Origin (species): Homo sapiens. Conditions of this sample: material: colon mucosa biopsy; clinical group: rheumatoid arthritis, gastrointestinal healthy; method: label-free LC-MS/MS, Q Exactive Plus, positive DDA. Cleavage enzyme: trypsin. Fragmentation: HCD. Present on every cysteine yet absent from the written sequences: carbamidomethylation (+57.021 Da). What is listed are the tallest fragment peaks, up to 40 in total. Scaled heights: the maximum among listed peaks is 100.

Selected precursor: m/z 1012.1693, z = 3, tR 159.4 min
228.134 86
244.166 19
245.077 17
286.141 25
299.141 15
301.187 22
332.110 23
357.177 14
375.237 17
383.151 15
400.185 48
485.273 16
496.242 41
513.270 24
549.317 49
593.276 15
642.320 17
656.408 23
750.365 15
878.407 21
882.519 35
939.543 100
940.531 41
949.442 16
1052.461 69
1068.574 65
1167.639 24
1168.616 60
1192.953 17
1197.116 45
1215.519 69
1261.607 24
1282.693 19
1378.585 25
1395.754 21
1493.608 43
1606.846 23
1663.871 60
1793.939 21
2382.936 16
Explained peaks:
  244.166 y_2
  301.187 y_3
  656.408 y_7
  882.519 y_9
  939.543 y_10
  1068.574 y_11
  1167.639 y_12
  1606.846 y_16
  1663.871 y_17
  286.141 b_3
  400.185 b_4
  513.270 b_5
  642.320 b_6
  383.151 b_4-NH3
  496.242 b_5-NH3
  485.273 a_5
  228.134 int IN
  357.177 int NIE
Top candidate: GDINIEGPSMNIEGPDLNVEGPEGGLKGPK as its M+1 isotope, 60%; else GDINIEGPSMN[+0.9840]IEGPDLNVEGPEGGLKGPK, 25%
Protein: Neuroblast differentiation-associated protein AHNAK (AHNAK, Q09666)
Residues: 3501-3530
Organism: Homo sapiens
Neutral mass: 3033.486 Da (M+1 peak)